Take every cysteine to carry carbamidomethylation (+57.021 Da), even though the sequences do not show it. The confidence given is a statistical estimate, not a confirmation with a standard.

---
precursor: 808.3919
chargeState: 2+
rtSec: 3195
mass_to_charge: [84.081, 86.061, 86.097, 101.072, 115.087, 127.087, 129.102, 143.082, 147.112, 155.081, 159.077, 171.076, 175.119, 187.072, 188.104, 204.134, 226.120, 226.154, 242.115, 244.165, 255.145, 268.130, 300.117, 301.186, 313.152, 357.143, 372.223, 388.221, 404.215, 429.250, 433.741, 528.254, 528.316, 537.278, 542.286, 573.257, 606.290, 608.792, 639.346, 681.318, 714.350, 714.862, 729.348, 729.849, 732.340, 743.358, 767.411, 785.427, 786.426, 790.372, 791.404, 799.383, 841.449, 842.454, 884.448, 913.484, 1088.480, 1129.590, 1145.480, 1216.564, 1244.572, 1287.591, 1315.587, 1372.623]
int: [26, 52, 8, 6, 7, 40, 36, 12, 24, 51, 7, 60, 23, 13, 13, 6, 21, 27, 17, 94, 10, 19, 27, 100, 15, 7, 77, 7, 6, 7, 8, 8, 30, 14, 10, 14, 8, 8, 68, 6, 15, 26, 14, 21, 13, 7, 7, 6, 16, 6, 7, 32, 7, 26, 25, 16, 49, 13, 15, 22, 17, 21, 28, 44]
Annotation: 147.112: y1 | 244.165: y2 | 301.186: y3 | 372.223: y4 | 528.316: y6 | 884.448: y10 | 528.254: b6 | 732.340: b8 | 1088.480: b12 | 1145.480: b13 | 573.257: b13++ | 1244.572: b14 | 1315.587: b15 | 1372.623: b16 | 129.102: y1-H2O | 226.154: y2-H2O | 1216.564: a14 | 799.383: precursor-H2O++ | 226.120: AGP internal | 242.115: PGS internal | 84.081: immonium K-NH3
Sequence: GGP[+15.9949]GSRGFPGSDGVAGPK - 35%
Precursor neutral mass: 1614.769 Da

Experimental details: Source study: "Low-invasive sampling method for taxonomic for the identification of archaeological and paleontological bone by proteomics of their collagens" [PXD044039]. Protein cleavage by trypsin. The peptides were measured on Q Exactive Plus.